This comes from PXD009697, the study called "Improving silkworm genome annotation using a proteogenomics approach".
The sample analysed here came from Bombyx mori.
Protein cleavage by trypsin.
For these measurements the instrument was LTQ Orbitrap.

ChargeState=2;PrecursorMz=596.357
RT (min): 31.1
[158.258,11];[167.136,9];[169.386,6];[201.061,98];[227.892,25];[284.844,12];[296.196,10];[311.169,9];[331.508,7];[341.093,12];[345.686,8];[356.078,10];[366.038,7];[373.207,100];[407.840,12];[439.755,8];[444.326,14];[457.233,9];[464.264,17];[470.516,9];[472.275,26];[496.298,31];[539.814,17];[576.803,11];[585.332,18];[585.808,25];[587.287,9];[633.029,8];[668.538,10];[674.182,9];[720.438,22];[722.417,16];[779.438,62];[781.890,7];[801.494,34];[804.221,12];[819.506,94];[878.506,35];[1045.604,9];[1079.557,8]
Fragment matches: y3 +PEK at 373.21; y4 +V at 472.28; y6 +HL at 722.42; y7 +G at 779.44; y8 +V at 878.51; y8^2+ at 439.76; y9^2+ +I at 496.30; y10^2+ +S at 539.81; b7 at 720.44; b8 +V at 819.51; b10 +PE at 1045.60; b3-H2O at 296.20; b8-H2O at 801.49
Call: LSIVGHLVPEK (0.99)
Modified residues: none | Elemental formula: C55H94N14O15 | Theoretical neutral mass: 1190.7023 Da | Cleavages seen: 8 of 10 | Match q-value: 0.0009 | Precursor neutral mass: 1190.699 Da